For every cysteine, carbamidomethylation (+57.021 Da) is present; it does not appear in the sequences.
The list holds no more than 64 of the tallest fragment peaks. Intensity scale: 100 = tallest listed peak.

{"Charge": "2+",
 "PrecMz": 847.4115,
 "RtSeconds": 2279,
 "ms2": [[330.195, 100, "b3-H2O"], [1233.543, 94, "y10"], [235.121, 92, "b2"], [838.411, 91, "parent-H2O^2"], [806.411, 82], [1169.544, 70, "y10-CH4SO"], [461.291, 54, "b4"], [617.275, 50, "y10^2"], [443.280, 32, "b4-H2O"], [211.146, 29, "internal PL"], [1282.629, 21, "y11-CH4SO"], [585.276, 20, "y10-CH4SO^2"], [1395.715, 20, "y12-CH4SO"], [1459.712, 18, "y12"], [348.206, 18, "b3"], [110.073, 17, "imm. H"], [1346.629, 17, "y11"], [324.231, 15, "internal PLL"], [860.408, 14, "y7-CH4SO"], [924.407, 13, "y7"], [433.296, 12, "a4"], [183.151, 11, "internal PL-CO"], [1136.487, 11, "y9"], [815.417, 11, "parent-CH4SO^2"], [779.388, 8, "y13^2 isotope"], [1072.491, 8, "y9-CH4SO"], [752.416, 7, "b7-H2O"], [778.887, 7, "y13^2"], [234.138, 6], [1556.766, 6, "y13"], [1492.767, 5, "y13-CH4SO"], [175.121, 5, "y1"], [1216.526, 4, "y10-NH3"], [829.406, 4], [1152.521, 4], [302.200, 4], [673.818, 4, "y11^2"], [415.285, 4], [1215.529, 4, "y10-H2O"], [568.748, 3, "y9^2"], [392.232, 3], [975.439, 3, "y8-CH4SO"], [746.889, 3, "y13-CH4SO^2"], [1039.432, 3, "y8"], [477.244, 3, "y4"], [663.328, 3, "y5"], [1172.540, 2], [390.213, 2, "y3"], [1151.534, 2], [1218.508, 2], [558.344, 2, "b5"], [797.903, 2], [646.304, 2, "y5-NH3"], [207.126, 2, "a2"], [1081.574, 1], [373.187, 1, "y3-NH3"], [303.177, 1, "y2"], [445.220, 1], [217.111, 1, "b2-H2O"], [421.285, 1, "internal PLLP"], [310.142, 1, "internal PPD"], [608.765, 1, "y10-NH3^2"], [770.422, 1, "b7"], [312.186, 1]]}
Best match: HPLLPPDNM[Oxidation]WSSQR 99%
Mods: oxidation on M9
Share of listed intensity explained: 89%
From protein: Tubulin monoglycylase TTLL3 (TTLL3, Q9Y4R7)
Position in protein: 393-406
Species: Homo sapiens
Observed mass: 1692.808 Da

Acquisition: Derived from Homo sapiens. Digestion of the proteins employed trypsin. Acquired with HCD fragmentation.